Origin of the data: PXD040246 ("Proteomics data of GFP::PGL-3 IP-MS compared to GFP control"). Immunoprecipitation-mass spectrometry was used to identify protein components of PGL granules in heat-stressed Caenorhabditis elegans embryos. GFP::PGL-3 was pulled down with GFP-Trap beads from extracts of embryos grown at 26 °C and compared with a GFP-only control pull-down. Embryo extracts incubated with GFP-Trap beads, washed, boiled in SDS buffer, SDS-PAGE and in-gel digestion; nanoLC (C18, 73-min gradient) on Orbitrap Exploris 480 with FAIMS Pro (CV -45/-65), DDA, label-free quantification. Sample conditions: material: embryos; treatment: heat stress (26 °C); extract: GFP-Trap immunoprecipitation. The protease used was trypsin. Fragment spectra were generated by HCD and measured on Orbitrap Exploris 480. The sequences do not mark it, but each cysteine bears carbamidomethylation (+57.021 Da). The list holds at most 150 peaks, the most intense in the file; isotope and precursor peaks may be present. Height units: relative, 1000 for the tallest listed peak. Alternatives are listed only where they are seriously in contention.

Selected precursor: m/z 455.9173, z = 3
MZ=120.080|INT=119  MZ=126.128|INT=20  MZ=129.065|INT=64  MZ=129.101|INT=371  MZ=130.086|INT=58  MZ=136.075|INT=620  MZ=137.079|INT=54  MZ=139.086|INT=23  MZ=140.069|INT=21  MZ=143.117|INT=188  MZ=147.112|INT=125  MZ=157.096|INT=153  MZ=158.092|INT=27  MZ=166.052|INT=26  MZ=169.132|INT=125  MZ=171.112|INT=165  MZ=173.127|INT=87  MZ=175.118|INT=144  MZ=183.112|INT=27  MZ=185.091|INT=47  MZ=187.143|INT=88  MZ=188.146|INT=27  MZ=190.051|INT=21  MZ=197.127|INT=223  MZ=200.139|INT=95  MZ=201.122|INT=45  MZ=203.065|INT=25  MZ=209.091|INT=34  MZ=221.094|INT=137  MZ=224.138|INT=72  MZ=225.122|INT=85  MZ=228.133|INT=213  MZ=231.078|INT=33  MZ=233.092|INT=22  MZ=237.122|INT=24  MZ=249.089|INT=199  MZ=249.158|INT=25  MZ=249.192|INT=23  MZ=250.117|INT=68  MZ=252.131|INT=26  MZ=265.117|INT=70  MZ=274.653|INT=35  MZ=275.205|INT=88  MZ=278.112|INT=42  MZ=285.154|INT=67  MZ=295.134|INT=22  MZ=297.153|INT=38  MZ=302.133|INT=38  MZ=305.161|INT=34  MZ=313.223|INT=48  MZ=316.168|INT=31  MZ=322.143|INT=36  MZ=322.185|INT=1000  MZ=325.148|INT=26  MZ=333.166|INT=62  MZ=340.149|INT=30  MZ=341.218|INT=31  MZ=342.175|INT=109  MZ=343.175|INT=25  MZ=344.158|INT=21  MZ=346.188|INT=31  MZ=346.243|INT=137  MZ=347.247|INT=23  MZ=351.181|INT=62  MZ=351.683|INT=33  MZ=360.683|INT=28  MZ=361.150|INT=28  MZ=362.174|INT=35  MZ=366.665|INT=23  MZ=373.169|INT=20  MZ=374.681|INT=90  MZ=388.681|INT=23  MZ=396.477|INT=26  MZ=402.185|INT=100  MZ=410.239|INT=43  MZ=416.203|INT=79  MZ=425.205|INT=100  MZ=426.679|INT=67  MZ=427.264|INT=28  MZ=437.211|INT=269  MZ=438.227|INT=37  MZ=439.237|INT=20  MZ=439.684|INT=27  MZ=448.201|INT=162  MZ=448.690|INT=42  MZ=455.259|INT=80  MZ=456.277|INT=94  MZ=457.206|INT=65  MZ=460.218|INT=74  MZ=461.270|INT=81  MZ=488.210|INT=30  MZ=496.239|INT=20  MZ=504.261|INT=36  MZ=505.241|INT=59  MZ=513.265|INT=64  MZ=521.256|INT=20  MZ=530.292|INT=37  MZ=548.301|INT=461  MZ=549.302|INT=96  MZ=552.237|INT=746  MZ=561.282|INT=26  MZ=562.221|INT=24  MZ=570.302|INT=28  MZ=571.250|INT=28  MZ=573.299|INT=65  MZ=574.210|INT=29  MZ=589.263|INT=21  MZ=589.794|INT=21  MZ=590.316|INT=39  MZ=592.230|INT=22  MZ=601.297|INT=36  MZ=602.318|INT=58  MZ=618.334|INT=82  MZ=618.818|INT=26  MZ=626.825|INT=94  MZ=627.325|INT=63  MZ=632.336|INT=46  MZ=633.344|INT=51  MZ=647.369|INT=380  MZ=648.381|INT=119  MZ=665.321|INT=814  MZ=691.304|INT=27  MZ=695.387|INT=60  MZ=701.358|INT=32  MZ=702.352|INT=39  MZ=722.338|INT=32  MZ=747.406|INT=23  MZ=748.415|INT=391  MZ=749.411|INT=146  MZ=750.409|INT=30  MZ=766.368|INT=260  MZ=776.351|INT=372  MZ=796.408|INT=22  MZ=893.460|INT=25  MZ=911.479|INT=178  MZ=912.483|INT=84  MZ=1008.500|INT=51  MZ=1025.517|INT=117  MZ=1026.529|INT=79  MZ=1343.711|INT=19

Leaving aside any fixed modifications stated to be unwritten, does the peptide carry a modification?
No modification to report.

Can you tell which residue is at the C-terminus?
It is lysine (K).

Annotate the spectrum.
- Y immonium, 136.08
- y(5)+, 548.30
- y(7)+, 748.42
- y(6)+, 647.37
- y(1)-H2O+, 129.10
- b(3)+, 228.13
- a(2)+, 143.12
- y(8)+, 911.48
- b(2)+, 171.11
- y(3)+, 346.24
- y(1)+, 147.11
- y(9)+, 1025.52
- internal GGLN, 342.18
- y(5)+ isotope, 549.30
- a(3)+, 200.14
- y(12)++, 626.83
- y(2)+, 275.21
- y(8)+ isotope, 912.48
- y(4)+, 461.27
- y(9)+ isotope, 1026.53
- internal GLN, 285.15
- y(9)++, 513.27
- y(12)++ isotope, 627.33
- y(1)-NH3+, 130.09
- Y immonium isotope, 137.08
- y(9)-NH3+, 1008.50
- a(4)+, 313.22
- b(7)-NH3+, 702.35
- internal VSD, 302.13
- y(5)-H2O+, 530.29
- b(5)-NH3+, 438.23
- y(9)-H2O++, 504.26
- b(6)-NH3+, 601.30
- y(5)++, 274.65
- b(7)-H2O+, 701.36
- b(4)+, 341.22
- y(8)-H2O+, 893.46
- y(3)+ isotope, 347.25
- y(11)-NH3++, 589.79
- internal VSDA, 373.17

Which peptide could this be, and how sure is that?
LGGLNYTVSDAKK
Probability: 0.99

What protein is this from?
Argonaute protein wago-1 (wago-1, Q21770), residues 655 to 667 (other genes whose proteins hold it: 1).

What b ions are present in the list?
b2, b3 and b4.

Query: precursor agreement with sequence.
The calculated value is m/z 455.9173, and the resulting error is +0.1 ppm.